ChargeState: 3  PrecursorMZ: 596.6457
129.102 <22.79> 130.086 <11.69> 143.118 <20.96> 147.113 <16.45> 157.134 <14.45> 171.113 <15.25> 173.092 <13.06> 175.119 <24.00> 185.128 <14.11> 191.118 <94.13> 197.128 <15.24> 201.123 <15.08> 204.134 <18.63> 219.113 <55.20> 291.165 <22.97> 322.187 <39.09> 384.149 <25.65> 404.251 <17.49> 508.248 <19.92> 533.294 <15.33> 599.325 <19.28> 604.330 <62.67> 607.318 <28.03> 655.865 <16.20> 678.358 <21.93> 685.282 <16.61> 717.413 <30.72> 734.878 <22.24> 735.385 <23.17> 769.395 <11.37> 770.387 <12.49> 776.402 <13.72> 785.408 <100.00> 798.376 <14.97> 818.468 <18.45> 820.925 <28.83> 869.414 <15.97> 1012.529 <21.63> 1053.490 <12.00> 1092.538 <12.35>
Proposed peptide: unassigned
Precursor neutral mass: 1786.915 Da

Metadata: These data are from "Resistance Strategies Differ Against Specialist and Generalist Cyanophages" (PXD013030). Experimental condition: organism: Synechococcus; treatment: cyanophage infection. Enzymatic digestion was performed using trypsin. Peptides were fragmented with HCD and the spectra were recorded on Q Exactive.